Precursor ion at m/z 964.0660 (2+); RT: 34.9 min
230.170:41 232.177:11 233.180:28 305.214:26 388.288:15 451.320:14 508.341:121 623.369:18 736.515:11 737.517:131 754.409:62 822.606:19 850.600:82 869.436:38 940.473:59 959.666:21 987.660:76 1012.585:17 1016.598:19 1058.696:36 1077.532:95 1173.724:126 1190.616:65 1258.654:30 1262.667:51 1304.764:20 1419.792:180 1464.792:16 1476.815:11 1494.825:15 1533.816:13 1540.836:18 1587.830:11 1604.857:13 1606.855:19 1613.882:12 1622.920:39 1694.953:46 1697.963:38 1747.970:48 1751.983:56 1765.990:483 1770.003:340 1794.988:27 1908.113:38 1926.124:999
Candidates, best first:
1) [TMTpro]-K[TMTpro]IHADMDGK[TMTpro] (firm)
Molecular formula: C66[13C]21H146N16[15N]6O23S | Precursor error: -0.2 ppm | Share of listed intensity explained: 33% | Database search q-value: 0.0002 | Protein's organism: Rattus norvegicus | Neutral mass: 1926.117 Da | Order taken from the database: none
Interpreted peaks:
- y1 +K[TMTpro], 451.320
- y2 +G, 508.341
- y3 +D, 623.369
- y4 +M, 754.409
- y5 +D, 869.436
- y6 +A, 940.473
- y7 +H, 1077.532
- y8 +I, 1190.616
- b1 +[TMTpro]-K[TMTpro], 737.517
- b2 +I, 850.600
- b3 +H, 987.660
- b4 +A, 1058.696
- b5 +D, 1173.724
- b6 +M, 1304.764
- b7 +D, 1419.792
- b8 +G, 1476.815
- a2, 822.606
- a3, 959.666
- cleaved tag, 305.214

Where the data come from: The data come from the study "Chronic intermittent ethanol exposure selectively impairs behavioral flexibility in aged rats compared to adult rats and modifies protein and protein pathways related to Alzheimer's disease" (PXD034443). The sample comes from Rattus norvegicus. Sample conditions: material: hippocampus; time: aged (70 weeks old at start); tmt mix: ethanol gavage and water gavage rats; fraction: 9. Protease for the digest: trypsin. MS instrument: Q Exactive HF.